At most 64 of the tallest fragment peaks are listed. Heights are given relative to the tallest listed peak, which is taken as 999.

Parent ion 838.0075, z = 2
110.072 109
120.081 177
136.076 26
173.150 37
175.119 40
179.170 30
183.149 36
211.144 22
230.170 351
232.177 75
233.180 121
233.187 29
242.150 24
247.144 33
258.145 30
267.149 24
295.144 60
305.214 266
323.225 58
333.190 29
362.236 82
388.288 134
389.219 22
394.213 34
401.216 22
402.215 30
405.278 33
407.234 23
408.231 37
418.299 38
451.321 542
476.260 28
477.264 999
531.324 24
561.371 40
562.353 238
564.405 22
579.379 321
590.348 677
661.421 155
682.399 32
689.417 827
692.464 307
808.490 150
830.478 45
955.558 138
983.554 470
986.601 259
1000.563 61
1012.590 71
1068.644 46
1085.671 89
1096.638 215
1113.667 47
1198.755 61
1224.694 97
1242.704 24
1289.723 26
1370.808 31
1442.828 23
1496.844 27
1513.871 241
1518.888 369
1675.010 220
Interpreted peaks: {"451.321": "y1", "579.379": "y2", "692.464": "y3", "986.601": "y5", "1085.671": "y6", "1198.755": "y7", "362.236": "b1", "477.264": "b2", "590.348": "b3", "689.417": "b4", "983.554": "b6", "1096.638": "b7", "1224.694": "b8", "561.371": "y2-H2O", "1068.644": "y6-NH3", "562.353": "a3", "661.421": "a4", "955.558": "a6", "1675.010": "p", "242.150": "int. LQ", "247.144": "int. VF", "267.149": "int. FF-CO", "295.144": "int. FF", "389.219": "int. FLQ", "394.213": "int. VFF", "408.231": "int. FFL", "120.081": "Imm-F", "305.214": "intact tag"}
Suggested sequence: [TMTpro]-GDIVFFLQK[TMTpro]
Certainty: 0.99
Error: +0.2 ppm
Matched intensity: 72%
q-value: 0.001
Protein's organism: Homo sapiens
Observed mass: 1674.000 Da
Stretches of unproven order: none

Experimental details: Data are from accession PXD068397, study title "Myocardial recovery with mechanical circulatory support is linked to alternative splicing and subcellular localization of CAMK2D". The material is from Homo sapiens. The proteins were cleaved with trypsin. The instrument used was Q Exactive HF-X. Multiply charged fragments may be listed at their singly charged m/z, since the data were charge-deconvoluted.